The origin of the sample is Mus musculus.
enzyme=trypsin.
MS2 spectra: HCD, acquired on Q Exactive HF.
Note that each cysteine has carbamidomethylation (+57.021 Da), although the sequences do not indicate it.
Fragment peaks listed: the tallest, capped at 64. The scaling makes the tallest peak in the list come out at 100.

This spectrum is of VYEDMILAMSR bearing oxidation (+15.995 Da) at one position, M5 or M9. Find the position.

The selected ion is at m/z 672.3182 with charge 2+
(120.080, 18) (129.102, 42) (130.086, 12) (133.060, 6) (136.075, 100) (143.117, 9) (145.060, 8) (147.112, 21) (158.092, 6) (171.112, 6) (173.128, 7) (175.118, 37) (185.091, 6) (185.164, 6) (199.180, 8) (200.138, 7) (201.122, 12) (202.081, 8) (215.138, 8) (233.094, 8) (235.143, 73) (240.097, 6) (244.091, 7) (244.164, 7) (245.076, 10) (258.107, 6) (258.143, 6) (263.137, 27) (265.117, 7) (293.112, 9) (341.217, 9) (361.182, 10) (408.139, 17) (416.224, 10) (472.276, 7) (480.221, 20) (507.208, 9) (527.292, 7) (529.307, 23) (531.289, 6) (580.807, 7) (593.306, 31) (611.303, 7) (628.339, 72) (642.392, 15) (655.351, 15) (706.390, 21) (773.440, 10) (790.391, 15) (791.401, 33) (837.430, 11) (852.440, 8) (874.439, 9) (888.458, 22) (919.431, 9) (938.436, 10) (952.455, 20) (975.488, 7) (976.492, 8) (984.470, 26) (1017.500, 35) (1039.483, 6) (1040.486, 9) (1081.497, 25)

The modification must be on M9, not on M5, to fit y4+ at 480.221, y5+ at 593.306 and y6+ at 706.390. The peptide is VYEDMILAM[+15.9949]SR, with the modification on M9.

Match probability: 99%
Explained peaks:
y1+ 175.118
y4+ 480.221
y5+ 593.306
y6+ 706.390
y7+ 837.430
y8+ 952.455
y9+ 1081.497
b2+ 263.137
b4+ 507.208
y1-NH3+ 158.092
y4-CH4SO+ 416.224
y5-CH4SO+ 529.307
y6-CH4SO+ 642.392
y8-CH4SO+ 888.458
y9-CH4SO+ 1017.500
a2+ 235.143
int YED 408.139
immonium Y 136.075